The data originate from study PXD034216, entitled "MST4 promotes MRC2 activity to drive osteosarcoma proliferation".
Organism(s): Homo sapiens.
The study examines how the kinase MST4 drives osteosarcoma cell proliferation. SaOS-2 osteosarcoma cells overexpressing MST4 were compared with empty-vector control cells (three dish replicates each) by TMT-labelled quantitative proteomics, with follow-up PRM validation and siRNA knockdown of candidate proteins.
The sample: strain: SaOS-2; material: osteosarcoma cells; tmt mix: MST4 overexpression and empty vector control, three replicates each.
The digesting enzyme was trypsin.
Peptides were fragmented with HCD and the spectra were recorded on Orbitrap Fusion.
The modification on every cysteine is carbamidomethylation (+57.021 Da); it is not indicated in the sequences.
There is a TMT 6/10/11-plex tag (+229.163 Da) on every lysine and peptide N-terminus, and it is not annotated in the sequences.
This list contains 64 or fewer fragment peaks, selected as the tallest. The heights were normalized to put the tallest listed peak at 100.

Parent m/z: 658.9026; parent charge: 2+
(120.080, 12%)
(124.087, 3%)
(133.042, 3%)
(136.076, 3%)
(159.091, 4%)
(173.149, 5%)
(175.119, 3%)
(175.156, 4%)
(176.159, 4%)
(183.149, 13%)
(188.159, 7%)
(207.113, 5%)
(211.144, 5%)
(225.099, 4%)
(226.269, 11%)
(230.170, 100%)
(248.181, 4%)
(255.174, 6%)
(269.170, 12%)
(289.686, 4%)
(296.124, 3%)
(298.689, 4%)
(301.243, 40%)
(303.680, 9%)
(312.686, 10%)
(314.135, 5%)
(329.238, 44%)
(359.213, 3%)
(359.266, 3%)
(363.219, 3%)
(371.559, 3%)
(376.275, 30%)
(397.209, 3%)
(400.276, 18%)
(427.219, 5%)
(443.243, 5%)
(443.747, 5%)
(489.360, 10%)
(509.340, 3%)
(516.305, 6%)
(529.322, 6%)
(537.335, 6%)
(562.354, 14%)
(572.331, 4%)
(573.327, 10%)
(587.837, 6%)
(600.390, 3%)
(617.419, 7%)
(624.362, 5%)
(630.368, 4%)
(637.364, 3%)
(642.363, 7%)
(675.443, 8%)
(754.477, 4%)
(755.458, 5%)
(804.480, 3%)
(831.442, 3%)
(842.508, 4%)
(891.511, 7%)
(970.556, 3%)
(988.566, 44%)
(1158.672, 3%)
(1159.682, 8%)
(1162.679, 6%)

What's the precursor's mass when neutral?
1315.791 Da; that is (m/z − 1.00728) times 2.

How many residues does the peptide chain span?
The peptide is 7 residues long.

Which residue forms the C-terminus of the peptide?
Lysine, written K.

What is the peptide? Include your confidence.
VPSELWK
Confidence in the match: almost certain

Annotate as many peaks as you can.
| m/z | ion |
|---|---|
| 159.091 | imm. W |
| 230.170 | whole tag |
| 296.124 | internal PSE-18 |
| 301.243 | a1 |
| 314.135 | internal PSE |
| 329.238 | b1 |
| 376.275 | y1 |
| 427.219 | internal PSEL |
| 562.354 | y2 |
| 642.363 | b4 |
| 675.443 | y3 |
| 804.480 | y4 |
| 891.511 | y5 |
| 970.556 | y6-18 |
| 988.566 | y6 |

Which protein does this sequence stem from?
Transcription initiation factor TFIID subunit 2 (TAF2, Q6P1X5), residues 130 to 136.

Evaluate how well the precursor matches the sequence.
Since the calculated m/z is 658.9026, the error works out to +0.1 ppm.